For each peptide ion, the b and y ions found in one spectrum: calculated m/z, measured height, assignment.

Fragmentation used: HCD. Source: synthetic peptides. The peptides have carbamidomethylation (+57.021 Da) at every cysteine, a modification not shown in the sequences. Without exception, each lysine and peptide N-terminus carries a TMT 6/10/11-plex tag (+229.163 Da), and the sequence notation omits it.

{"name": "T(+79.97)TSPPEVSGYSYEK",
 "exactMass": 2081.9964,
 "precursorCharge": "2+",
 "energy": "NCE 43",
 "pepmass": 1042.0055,
 "ions": [[376.276, 100, "y1"], [411.184, 37, "b1"], [505.318, 38, "y2"], [512.232, 3, "b2"], [599.264, 4, "b3"], [668.382, 30, "y3"], [742.877, 4, "y11^2+"], [755.414, 42, "y4"], [918.477, 10, "y5"], [975.498, 23, "y6"], [1062.531, 28, "y7"], [1161.599, 10, "y8"], [1290.641, 4, "y9"], [1328.597, 3, "b10"], [1387.694, 11, "y10"], [1484.747, 7, "y11"]]}

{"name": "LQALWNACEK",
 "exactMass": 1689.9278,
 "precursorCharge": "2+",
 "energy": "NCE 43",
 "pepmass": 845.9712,
 "ions": [[343.254, 77, "b1"], [376.276, 42, "y1"], [471.313, 100, "b2"], [505.318, 21, "y2"], [542.350, 92, "b3"], [655.434, 64, "b4"], [665.349, 24, "y3"], [736.386, 26, "y4"], [841.513, 15, "b5"], [850.429, 26, "y5"], [955.556, 14, "b6"], [1036.508, 20, "y6"], [1149.592, 7, "y7"], [1220.630, 8, "y8"]]}

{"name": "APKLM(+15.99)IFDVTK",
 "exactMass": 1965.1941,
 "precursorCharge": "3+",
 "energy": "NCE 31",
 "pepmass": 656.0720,
 "ions": [[301.207, 66, "b1"], [376.276, 22, "y1"], [378.263, 7, "b3^2+"], [419.747, 2, "y5^2+"], [434.805, 16, "b4^2+"], [477.323, 46, "y2"], [508.322, 41, "b5^2+"], [564.864, 45, "b6^2+"], [576.392, 81, "y3"], [638.399, 34, "b7^2+"], [691.419, 49, "y4"], [695.912, 100, "b8^2+"], [745.446, 25, "b9^2+"], [795.970, 11, "b10^2+"], [833.504, 95, "y10^2+"], [838.487, 52, "y5"], [868.602, 2, "b4"], [951.571, 21, "y6"], [1015.637, 2, "b5"], [1098.607, 4, "y7"], [1211.691, 2, "y8"]]}

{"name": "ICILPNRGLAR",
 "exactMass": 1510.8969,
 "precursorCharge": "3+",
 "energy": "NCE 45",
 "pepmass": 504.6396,
 "ions": [[175.119, 53, "y1"], [246.156, 6, "y2"], [286.685, 2, "y5^2+"], [343.254, 45, "b1"], [359.240, 3, "y3"], [392.233, 6, "y7^2+"], [416.262, 20, "y4"], [448.775, 4, "y8^2+"], [503.285, 100, "b2"], [505.317, 4, "y9^2+"], [548.829, 2, "b7^2+"], [577.339, 2, "b8^2+"], [585.332, 7, "y10^2+"], [616.369, 26, "b3"], [633.881, 1, "b9^2+"], [729.453, 10, "b4"], [783.458, 5, "y7"], [896.542, 3, "y8"], [1009.627, 1, "y9"], [1153.671, 5, "b8"]]}

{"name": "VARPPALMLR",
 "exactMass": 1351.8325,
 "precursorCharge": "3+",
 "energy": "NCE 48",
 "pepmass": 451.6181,
 "ions": [[175.119, 100, "y1"], [278.692, 9, "b3^2+"], [288.203, 12, "y2"], [327.218, 10, "b4^2+"], [329.239, 81, "b1"], [350.712, 7, "y6^2+"], [375.745, 3, "b5^2+"], [399.239, 7, "y7^2+"], [400.276, 43, "b2"], [411.263, 26, "b6^2+"], [419.243, 15, "y3"], [467.805, 10, "b7^2+"], [512.808, 1, "y9^2+"], [532.328, 17, "y4"], [533.326, 7, "b8^2+"], [556.377, 3, "b3"], [603.365, 22, "y5"], [700.417, 31, "y6"], [750.482, 5, "b5"], [797.470, 24, "y7"], [821.519, 3, "b6"]]}

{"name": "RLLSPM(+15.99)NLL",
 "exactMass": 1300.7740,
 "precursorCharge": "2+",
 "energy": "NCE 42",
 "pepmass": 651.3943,
 "ions": [[132.102, 22, "y1"], [245.186, 28, "y2"], [350.239, 44, "b4^2+"], [386.271, 41, "b1"], [398.766, 31, "b5^2+"], [472.283, 100, "b6^2+"], [499.355, 19, "b2"], [529.305, 78, "b7^2+"], [585.847, 9, "b8^2+"], [612.439, 25, "b3"], [699.471, 41, "b4"], [796.524, 6, "b5"], [943.560, 12, "b6"], [1057.603, 12, "b7"]]}

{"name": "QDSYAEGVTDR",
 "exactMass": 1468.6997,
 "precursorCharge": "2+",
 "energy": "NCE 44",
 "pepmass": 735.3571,
 "ions": [[175.119, 100, "y1"], [290.146, 9, "y2"], [358.229, 24, "b1"], [391.194, 7, "y3"], [473.256, 44, "b2"], [490.262, 3, "y4"], [547.283, 34, "y5"], [560.288, 24, "b3"], [676.326, 4, "y6"], [723.351, 24, "b4"], [747.363, 5, "y7"], [794.388, 18, "b5"], [910.427, 4, "y8"], [923.431, 11, "b6"], [980.452, 17, "b7"], [997.458, 21, "y9"], [1079.521, 2, "b8"], [1112.485, 5, "y10"], [1295.595, 3, "b10"]]}

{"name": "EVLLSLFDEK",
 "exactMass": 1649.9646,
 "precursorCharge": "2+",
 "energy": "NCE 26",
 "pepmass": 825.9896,
 "ions": [[359.213, 33, "b1"], [376.276, 29, "y1"], [458.281, 38, "b2"], [505.318, 100, "y2"], [571.365, 43, "b3"], [620.345, 19, "y3"], [684.449, 50, "b4"], [767.414, 31, "y4"], [771.481, 21, "b5"], [880.498, 14, "y5"], [884.565, 14, "b6"], [967.530, 31, "y6"], [1031.634, 7, "b7"], [1080.614, 17, "y7"], [1146.661, 35, "b8"], [1193.698, 15, "y8"], [1275.703, 8, "b9"], [1292.766, 10, "y9"]]}